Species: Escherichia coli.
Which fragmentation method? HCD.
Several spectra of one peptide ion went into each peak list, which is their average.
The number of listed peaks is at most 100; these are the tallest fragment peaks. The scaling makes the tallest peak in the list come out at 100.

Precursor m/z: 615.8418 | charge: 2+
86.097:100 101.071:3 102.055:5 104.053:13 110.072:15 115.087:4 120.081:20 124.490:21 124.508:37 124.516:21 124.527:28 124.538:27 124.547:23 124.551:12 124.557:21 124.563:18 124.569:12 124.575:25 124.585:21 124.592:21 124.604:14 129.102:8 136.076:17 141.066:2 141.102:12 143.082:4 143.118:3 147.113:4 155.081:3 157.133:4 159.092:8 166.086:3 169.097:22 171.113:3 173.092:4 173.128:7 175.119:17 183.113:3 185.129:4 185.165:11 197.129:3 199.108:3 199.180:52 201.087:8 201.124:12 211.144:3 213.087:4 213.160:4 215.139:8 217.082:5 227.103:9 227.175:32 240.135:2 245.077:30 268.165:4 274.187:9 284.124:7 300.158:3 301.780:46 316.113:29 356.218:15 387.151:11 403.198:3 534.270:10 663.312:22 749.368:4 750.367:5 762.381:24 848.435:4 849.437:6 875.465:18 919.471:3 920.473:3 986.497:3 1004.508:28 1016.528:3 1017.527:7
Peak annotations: y1 +R (175.12), y2 +V (274.19), y4 +ME (534.27), y5 +E (663.31), y6 +V (762.38), y7 +L (875.47), y8 +E (1004.51), b2 +LL (227.18), b3 +E (356.22), y8-H2O (986.50), a2 (199.18), imm(L/I) (86.10), imm(E) (102.06), imm(M) (104.05)
Top hit: LLELVEMEVR 99%
Modifications: none | Chemical formula: C54H95N13O17S | Intensity explained: 33% | Bonds covered: 7 of 9